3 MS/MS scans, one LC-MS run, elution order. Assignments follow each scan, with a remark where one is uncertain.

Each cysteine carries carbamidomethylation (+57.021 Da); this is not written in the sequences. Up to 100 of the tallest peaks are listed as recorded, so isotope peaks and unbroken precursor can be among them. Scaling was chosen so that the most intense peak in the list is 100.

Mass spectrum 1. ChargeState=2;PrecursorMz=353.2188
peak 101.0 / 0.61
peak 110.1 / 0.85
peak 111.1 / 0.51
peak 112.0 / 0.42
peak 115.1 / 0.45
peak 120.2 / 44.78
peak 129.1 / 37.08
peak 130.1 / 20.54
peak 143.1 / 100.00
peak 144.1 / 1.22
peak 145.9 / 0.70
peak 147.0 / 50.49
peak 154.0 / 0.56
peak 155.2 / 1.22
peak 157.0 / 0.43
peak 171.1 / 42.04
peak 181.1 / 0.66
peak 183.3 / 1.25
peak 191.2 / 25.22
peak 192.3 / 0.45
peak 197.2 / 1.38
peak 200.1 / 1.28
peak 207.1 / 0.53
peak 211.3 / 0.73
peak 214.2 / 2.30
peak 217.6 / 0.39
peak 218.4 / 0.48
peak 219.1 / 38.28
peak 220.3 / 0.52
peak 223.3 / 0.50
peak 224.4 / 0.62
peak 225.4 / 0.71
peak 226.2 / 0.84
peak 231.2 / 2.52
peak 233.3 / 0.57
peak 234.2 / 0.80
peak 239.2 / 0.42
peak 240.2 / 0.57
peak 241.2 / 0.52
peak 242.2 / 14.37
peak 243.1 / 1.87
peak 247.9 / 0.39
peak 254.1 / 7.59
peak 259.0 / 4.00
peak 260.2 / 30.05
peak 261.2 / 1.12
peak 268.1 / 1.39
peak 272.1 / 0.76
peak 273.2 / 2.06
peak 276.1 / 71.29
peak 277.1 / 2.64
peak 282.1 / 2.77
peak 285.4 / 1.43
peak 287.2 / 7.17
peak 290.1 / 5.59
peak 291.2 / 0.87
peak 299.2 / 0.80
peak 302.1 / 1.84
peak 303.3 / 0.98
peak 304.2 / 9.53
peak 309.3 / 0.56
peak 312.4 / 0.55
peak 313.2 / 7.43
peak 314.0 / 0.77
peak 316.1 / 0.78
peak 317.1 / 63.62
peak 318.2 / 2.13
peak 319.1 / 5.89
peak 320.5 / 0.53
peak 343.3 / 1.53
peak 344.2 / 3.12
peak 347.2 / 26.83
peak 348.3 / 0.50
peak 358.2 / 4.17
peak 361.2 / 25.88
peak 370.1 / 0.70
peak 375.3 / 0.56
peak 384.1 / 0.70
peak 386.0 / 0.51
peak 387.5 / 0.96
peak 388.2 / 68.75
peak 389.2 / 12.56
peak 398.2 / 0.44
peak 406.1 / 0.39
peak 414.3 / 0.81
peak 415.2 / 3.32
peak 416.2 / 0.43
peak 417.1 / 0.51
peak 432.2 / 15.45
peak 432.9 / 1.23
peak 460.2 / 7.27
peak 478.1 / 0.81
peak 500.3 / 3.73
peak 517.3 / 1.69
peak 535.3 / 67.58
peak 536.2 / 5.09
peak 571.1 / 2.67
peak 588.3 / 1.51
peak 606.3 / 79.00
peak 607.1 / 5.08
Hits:
* VAFAGLK	98%
Chemical formula: C34H56N8O8; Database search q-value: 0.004; Precursor neutral mass: 704.423 Da
Peaks accounted for:
  120.2 imm F
  129.1 y1-H2O
  143.1 a2
  147.0 y1
  171.1 b2
  242.2 y2-H2O
  260.2 y2
  290.1 a3
  304.2 y6++
  317.1 y3
  344.2 parent-H2O++
  361.2 a4
  388.2 y4
  535.3 y5
  536.2 y5 isotope
  606.3 y6
  607.1 y6 isotope

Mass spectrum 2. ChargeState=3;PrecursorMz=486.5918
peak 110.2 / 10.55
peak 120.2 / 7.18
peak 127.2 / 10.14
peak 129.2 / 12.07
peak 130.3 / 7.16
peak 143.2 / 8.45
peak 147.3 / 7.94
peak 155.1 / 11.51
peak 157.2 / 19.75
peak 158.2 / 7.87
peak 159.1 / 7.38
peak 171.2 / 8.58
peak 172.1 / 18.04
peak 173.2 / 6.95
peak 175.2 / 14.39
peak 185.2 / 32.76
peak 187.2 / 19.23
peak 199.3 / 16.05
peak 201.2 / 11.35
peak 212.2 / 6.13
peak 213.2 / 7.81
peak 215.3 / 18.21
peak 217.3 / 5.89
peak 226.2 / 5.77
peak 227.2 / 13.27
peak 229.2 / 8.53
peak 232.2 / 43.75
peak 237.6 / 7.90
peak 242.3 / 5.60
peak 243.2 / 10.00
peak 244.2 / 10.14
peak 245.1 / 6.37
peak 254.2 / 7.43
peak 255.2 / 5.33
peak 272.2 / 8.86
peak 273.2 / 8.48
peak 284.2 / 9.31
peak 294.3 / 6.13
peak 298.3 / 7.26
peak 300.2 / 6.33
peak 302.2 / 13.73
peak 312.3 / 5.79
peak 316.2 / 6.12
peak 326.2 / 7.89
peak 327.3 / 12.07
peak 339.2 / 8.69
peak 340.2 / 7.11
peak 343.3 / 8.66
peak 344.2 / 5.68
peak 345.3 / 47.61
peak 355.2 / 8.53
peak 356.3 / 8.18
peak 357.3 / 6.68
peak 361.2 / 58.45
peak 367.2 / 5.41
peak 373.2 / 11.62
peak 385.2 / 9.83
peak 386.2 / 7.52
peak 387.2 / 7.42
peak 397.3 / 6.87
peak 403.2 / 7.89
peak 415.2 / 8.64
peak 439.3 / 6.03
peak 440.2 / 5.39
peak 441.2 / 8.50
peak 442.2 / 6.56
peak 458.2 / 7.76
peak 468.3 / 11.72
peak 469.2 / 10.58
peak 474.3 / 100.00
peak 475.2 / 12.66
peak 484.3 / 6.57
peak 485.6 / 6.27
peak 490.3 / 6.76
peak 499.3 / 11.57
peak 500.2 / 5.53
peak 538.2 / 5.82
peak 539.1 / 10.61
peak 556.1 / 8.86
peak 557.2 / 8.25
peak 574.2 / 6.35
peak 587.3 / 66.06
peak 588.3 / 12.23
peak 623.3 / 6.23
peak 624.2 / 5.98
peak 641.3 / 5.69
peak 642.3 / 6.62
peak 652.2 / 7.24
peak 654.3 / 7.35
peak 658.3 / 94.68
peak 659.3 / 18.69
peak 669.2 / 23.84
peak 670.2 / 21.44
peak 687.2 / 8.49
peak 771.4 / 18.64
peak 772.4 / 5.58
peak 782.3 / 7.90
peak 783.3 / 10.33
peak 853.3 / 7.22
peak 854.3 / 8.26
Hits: none found
Precursor neutral mass: 1456.754 Da

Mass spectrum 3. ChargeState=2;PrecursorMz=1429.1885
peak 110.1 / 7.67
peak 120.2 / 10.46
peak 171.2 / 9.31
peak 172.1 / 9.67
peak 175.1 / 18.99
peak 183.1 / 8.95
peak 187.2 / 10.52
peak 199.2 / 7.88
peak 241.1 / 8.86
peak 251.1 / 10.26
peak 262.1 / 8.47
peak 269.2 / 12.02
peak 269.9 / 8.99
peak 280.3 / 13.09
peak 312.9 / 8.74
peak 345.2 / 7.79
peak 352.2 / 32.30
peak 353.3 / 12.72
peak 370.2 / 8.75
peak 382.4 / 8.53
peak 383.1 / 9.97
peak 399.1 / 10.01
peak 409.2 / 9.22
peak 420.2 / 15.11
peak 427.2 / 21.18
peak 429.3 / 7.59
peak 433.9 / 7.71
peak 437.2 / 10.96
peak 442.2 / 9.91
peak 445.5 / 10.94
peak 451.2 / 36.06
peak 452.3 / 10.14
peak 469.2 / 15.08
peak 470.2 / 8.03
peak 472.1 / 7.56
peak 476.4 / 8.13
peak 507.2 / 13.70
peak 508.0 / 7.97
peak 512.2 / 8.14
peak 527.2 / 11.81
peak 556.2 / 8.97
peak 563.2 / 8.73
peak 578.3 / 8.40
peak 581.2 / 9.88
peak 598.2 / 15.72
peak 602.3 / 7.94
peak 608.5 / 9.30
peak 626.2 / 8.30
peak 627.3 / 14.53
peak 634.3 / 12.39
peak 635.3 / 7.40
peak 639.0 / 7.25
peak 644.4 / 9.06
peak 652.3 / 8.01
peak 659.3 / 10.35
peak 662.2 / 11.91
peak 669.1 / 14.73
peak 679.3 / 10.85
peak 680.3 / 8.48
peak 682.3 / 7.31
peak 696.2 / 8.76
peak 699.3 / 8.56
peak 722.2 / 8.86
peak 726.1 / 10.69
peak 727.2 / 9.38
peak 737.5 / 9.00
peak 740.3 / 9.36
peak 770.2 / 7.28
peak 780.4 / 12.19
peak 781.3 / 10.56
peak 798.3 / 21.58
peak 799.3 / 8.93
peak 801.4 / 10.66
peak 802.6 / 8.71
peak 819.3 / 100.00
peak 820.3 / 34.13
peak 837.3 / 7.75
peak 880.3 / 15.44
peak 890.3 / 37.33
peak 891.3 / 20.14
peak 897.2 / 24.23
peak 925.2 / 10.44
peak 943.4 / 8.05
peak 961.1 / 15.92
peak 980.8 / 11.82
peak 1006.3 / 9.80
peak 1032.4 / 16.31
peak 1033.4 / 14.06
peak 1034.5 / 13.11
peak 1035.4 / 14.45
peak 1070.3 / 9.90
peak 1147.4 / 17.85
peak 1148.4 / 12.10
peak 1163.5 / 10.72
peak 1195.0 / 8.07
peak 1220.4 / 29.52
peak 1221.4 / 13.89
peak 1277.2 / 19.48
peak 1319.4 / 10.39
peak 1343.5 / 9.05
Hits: no reliable match
Precursor neutral mass: 2856.362 Da

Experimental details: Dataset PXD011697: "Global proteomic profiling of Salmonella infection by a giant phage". This one is from Salmonella phage SPN3US. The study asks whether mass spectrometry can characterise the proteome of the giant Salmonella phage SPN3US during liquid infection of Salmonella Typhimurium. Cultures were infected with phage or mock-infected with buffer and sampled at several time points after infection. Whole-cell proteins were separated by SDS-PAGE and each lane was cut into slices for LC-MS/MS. Sample conditions: material: cells; medium: M9CA medium with glucose. Digestion enzyme: trypsin. Note that the instrument was Orbitrap Fusion Lumos. Fragment tolerance: 0.5 m/z.